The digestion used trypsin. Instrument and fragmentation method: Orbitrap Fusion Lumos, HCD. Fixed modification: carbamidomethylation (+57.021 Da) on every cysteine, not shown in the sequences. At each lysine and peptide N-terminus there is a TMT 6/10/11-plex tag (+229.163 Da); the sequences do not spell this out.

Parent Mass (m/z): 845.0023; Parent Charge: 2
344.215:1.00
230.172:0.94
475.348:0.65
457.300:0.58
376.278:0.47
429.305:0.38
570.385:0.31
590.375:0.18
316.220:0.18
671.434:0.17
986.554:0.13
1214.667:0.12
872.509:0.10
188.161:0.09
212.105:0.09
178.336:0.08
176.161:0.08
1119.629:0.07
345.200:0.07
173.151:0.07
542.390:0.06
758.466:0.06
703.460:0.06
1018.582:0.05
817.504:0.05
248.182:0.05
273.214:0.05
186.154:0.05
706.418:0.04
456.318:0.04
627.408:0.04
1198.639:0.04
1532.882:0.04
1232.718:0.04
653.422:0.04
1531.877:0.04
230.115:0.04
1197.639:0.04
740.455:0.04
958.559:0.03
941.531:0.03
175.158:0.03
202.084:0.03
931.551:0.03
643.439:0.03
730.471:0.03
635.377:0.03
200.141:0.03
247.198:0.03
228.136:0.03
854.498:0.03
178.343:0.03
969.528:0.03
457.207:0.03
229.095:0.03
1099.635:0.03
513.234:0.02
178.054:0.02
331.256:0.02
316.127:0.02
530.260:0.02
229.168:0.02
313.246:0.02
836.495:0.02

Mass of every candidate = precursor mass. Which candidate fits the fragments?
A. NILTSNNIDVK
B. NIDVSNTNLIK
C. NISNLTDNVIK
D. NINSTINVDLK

The answer is A.

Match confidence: almost certain
Annotation:
* 200.141 = internal-NI-CO
* 202.084 = internal-SN
* 228.136 = internal-NI
* 229.095 = internal-NN
* 230.172 = whole tag
* 316.127 = internal-SNN
* 316.220 = a1
* 344.215 = b1
* 376.278 = y1
* 429.305 = a2
* 457.207 = internal-NNID
* 457.300 = b2
* 475.348 = y2
* 542.390 = a3
* 570.385 = b3
* 590.375 = y3
* 643.439 = a4
* 653.422 = b4-H2O
* 671.434 = b4
* 703.460 = y4
* 730.471 = a5
* 740.455 = b5-H2O
* 758.466 = b5
* 817.504 = y5
* 836.495 = precursor-NH3^2
* 854.498 = b6-H2O
* 872.509 = b6
* 931.551 = y6
* 958.559 = a7
* 969.528 = b7-NH3
* 986.554 = b7
* 1018.582 = y7
* 1099.635 = b8
* 1119.629 = y8
* 1197.639 = b9-NH3
* 1198.639 = b9-NH3 M+1
* 1214.667 = b9
* 1232.718 = y9